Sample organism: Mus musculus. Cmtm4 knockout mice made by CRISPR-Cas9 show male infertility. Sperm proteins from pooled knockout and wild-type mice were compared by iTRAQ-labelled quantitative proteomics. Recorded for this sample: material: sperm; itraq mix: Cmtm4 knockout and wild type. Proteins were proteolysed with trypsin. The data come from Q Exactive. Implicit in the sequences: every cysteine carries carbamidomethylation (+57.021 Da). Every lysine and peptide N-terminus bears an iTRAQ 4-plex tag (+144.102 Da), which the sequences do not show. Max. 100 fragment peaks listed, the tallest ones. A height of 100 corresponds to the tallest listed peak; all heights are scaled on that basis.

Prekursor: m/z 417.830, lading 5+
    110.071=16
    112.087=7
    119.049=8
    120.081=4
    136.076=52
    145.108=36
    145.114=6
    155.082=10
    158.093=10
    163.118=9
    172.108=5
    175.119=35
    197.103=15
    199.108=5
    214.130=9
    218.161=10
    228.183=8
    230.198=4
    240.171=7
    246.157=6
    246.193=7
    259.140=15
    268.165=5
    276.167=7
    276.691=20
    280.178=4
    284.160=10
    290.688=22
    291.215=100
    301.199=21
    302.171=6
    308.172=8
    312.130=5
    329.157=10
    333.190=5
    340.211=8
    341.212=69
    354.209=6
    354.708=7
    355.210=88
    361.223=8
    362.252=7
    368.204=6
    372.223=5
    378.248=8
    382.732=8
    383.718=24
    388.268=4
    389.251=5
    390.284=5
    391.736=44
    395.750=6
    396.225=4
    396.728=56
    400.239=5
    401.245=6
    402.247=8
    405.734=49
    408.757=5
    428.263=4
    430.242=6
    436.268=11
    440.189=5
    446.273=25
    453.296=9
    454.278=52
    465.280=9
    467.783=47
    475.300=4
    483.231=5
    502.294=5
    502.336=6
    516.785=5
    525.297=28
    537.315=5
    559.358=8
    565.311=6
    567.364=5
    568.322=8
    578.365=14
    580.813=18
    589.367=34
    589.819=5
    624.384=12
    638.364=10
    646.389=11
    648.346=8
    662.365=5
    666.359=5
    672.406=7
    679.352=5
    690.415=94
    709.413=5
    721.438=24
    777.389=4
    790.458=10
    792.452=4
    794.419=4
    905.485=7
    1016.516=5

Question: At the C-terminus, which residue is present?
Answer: K, lysine.

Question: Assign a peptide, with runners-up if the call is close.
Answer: YKETPEN[Deamidated]GRPGIYK [99%]

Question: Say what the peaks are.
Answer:
| m/z | ion |
|---|---|
| 112.087 | imm(R-NH3) |
| 136.076 | imm(Y) |
| 145.108 | intact tag |
| 268.165 | internal-PGI |
| 280.178 | a1 |
| 290.688 | b2 2+ |
| 291.215 | y1 |
| 308.172 | b1 |
| 329.157 | internal-N[Deamidated]GR |
| 355.210 | b3 2+ |
| 361.223 | y5 2+ |
| 368.204 | internal-GRPG |
| 396.728 | b4-H2O 2+ |
| 405.734 | b4 2+ |
| 436.268 | y2-H2O |
| 454.278 | y2 |
| 467.783 | y7 2+ |
| 516.785 | y8-NH3 2+ |
| 525.297 | y8 2+ |
| 567.364 | y3 |
| 580.813 | y9-H2O 2+ |
| 589.819 | y9 2+ |
| 624.384 | y4 |
| 709.413 | b3 |
| 721.438 | y5 |
| 792.452 | b4-H2O |

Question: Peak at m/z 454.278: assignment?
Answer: m/z 454.278 is labelled y2, which refers to the last 2 residues (YK), charge 1+.